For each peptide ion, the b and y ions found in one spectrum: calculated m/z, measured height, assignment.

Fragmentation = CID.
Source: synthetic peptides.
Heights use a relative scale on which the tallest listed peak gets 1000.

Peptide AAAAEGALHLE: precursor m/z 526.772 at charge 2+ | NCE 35
214.119[170](b3) 261.145[290](y2) 285.156[220](b4) 384.698[40](y7(2+)) 396.704[160](b9(2+))
398.203[460](y3) 414.198[450](b5) 420.217[50](y8(2+)) 453.246[170](b10(2+)) 455.735[640](y9(2+))
471.220[170](b6) 491.254[90](y10(2+)) 511.287[290](y4) 542.257[150](b7) 582.325[150](y5)
639.346[1000](y6) 655.341[340](b8) 768.389[700](y7) 792.400[600](b9) 839.426[340](y8)
905.484[200](b10) 910.463[280](y9)

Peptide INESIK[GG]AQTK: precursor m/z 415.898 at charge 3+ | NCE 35
147.113[20](y1) 228.134[120](b2) 248.160[80](y2) 345.201[600](y5(2+)) 357.177[70](b3)
376.219[90](y3) 400.219[50](b6(2+)) 401.743[100](y6(2+)) 435.738[20](b7(2+)) 444.209[110](b4)
445.259[120](y7(2+)) 447.256[530](y4) 499.767[20](b8(2+)) 509.780[430](y8(2+)) 550.291[40](b9(2+))
557.293[210](b5) 566.801[1000](y9(2+)) 689.394[90](y5) 802.478[10](y6) 889.510[30](y7)

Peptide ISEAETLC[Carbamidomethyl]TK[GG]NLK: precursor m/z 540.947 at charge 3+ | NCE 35
201.123[130](b2) 260.197[20](y2) 330.166[20](b3) 359.216[30](y5(2+)) 374.240[40](y3)
401.203[20](b4) 439.232[140](y6(2+)) 495.774[60](y7(2+)) 530.246[30](b5) 546.298[20](y8(2+))
610.819[70](y9(2+)) 616.378[40](y4) 624.300[10](b10(2+)) 631.293[40](b6) 646.337[220](y10(2+))
681.322[30](b11(2+)) 710.859[790](y11(2+)) 717.425[90](y5) 737.864[40](b12(2+)) 744.377[30](b7)
754.375[1000](y12(2+)) 877.456[110](y6) 990.540[10](y7) 1091.588[20](y8)

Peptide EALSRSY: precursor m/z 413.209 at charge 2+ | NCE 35
182.081[530](y1) 201.087[50](b2) 269.113[300](y2) 313.169[610](y5(2+)) 322.672[20](b6(2+))
401.203[260](b4) 425.214[480](y3) 512.246[1000](y4) 557.304[10](b5) 625.330[160](y5)
644.336[30](b6)

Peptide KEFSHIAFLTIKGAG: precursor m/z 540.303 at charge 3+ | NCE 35
204.098[22](y3) 223.142[22](y5(2+)) 246.626[11](b4(2+)) 258.145[56](b2) 315.156[202](b5(2+))
330.208[45](y7(2+)) 332.193[225](y4) 371.698[405](b6(2+)) 403.742[112](y8(2+)) 405.213[45](b3)
407.216[1000](b7(2+)) 439.261[90](y9(2+)) 445.277[393](y5) 480.751[832](b8(2+)) 492.245[112](b4)
495.803[180](y10(2+)) 546.325[303](y6) 564.332[22](y11(2+)) 587.816[315](b10(2+)) 607.848[34](y12(2+))
629.304[641](b5) 644.358[157](b11(2+)) 659.409[427](y7) 681.382[101](y13(2+)) 708.406[169](b12(2+))
736.917[157](b13(2+)) 742.388[124](b6) 745.904[573](y14(2+)) 772.435[169](b14(2+)) 806.477[652](y8)
813.425[124](b7) 877.514[551](y9) 960.494[90](b8) 990.598[45](y10) 1073.578[11](b9)

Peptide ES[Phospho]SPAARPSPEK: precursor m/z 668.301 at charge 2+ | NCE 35
373.208[80](y3) 384.080[30](b3) 428.238[20](y8(2+)) 438.684[10](b8(2+)) 460.240[10](y4)
476.764[1000](y9(2+)) 482.200[10](b9(2+)) 552.170[20](b5) 557.293[360](y5) 595.248[80](b11(2+))
603.779[170](y11(2+)) 623.207[90](b6) 713.394[250](y6) 779.308[80](b7) 784.431[70](y7)
952.521[110](y9) 963.393[30](b9) 1189.489[40](b11)